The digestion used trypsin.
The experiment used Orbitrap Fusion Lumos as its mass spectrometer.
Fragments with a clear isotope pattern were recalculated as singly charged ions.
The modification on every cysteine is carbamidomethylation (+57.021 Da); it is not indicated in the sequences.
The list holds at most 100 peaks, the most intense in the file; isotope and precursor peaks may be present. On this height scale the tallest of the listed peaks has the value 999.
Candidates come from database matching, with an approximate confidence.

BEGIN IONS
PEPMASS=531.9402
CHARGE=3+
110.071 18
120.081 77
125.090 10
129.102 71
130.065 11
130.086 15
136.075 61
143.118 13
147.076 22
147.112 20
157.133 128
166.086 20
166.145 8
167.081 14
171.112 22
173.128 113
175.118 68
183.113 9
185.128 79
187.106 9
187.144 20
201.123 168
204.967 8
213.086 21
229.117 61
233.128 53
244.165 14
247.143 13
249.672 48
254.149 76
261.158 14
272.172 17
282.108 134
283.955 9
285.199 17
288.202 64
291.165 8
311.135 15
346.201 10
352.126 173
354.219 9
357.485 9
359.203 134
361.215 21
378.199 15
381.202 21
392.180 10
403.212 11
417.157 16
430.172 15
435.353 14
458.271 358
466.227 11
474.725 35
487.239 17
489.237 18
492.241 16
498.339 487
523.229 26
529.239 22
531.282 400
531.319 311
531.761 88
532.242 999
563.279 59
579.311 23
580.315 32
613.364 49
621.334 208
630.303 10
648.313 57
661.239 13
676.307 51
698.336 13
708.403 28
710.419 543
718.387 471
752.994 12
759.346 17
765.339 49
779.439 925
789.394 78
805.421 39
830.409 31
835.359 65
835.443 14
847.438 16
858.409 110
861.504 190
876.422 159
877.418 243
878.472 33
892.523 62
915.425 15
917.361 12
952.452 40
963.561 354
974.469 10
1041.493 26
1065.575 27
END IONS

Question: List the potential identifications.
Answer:
* VEYHFLSPYVSPR [99%]

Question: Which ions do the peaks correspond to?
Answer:
- 175.118: y1
- 272.172: y2
- 359.203: y3
- 458.271: y4
- 621.334: y5
- 718.387: y6
- 805.421: y7
- 403.212: y7 2+
- 1065.575: y9
- 229.117: b2
- 392.180: b3
- 529.239: b4
- 676.307: b5
- 789.394: b6
- 876.422: b7
- 487.239: b8 2+
- 858.409: b7-H2O
- 201.123: a2
- 648.313: a5
- 430.172: int. EYH
- 110.071: immonium H
- 120.081: immonium F
- 136.075: immonium Y

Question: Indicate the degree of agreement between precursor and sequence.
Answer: The m/z calculates to 531.9402, so the error is 0.0 ppm.

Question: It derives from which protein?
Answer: Transferrin receptor protein 1 (Tfrc, Q62351), residues 684 to 696.

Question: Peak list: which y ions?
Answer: y1, y2, y3, y4, y5, y6, y7 and y9.